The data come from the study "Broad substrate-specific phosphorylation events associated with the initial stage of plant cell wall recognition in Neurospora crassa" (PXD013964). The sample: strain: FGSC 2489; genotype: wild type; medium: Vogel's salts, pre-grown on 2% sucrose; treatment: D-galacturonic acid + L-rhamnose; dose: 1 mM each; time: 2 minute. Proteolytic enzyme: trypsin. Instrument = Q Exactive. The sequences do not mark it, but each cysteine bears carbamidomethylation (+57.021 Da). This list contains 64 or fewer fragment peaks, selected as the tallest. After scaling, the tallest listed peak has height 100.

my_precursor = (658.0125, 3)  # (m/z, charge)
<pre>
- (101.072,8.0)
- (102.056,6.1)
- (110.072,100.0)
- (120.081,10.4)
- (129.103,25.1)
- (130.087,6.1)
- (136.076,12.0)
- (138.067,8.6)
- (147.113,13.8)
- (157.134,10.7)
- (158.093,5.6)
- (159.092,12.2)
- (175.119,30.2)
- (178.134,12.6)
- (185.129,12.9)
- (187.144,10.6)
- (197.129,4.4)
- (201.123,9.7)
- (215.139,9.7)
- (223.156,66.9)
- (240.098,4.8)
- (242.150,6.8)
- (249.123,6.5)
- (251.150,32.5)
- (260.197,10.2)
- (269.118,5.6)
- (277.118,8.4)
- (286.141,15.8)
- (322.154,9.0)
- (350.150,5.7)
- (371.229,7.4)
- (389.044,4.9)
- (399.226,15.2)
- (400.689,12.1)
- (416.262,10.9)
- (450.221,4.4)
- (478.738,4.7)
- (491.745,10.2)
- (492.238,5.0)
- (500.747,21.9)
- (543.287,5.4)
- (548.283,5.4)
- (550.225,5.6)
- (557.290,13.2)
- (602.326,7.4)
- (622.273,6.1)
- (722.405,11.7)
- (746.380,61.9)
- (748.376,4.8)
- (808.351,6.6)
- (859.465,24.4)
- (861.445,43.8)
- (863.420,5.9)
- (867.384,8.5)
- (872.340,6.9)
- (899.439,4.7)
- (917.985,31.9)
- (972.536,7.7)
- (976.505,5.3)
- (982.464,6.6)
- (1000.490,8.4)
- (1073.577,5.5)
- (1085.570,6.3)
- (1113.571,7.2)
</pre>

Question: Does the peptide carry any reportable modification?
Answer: No reportable modification.

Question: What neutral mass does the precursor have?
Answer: The calculation (m/z − 1.00728) × 3 returns 1971.016 Da.

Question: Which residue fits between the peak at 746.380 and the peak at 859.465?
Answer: Subtraction gives 113.085, which matches the residue mass of leucine or isoleucine (L/I) (113.084).

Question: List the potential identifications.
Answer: HIYDRDVTLLSGGELQR (very high)

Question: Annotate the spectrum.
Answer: y1 = 175.119, y3 = 416.262, y5 = 602.326, y7 = 746.380, y8 = 859.465, y13++ = 722.405, y15++ = 861.445, y16++ = 917.985, b2 = 251.150, b6++ = 400.689, b7 = 899.439, b7++ = 450.221, b8 = 1000.490, b8++ = 500.747, b9 = 1113.571, b9++ = 557.290, y1-NH3 = 158.093, b8-H2O++ = 491.745, b8-NH3++ = 492.238, b9-H2O++ = 548.283, a2 = 223.156, a9 = 1085.570, internal TL-CO = 187.144, internal TL-H2O = 197.129, internal VT = 201.123, internal TL = 215.139, internal LQ = 242.150, internal LLSG = 371.229, internal YDRD = 550.225, imm(Q) = 101.072, imm(E) = 102.056, imm(H) = 110.072, imm(Y) = 136.076

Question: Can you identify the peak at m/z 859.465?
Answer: m/z 859.465 is y8: the last 8 residues (LSGGELQR), charge 1+.